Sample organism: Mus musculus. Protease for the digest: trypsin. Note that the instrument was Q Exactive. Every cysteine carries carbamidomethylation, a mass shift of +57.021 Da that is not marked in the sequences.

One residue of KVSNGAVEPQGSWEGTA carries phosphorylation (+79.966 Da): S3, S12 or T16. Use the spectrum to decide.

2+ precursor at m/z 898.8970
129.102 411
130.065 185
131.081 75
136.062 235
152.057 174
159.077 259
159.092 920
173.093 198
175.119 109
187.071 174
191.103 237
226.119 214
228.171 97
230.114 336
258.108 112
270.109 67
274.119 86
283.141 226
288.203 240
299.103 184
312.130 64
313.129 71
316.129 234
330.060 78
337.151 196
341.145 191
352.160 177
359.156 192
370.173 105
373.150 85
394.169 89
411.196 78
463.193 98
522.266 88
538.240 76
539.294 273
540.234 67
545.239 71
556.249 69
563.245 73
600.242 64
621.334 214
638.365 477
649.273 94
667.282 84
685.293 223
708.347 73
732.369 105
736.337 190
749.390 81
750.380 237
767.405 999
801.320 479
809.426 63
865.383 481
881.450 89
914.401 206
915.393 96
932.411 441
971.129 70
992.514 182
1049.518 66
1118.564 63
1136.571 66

Supporting ion data: b7 at 736.337, b8 at 865.383 and y9 at 932.411. Fit: S3, not S12. The signal assigned to y2 at 191.103, b8 at 865.383 and y9 at 932.411 is compatible with S3 and not with T16. The modified site is S3, giving KVS[+79.9663]NGAVEPQGSWEGTA.

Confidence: 99%
Ion assignments: int GT-CO 131.081, int GT 159.077, imm. W 159.092, y2-H2O 173.093, int EG 187.071, y2 191.103, int PQ 226.119, b2 228.171, y3-H2O 230.114, int SW 274.119, int PQG 283.141, int WE 316.129, y4-H2O 359.156, int PQGS 370.173, int WEG 373.150, b6-H3PO4 539.294, y5-H2O 545.239, int PQGSW 556.249, y5 563.245, b7-H3PO4 638.365, int PQGSWE 685.293, a7 708.347, b7 736.337, b8-H3PO4 767.405, b8 865.383, y9-H2O 914.401, y9-NH3 915.393, y9 932.411, b10-H3PO4 992.514, b12-H3PO4 1136.571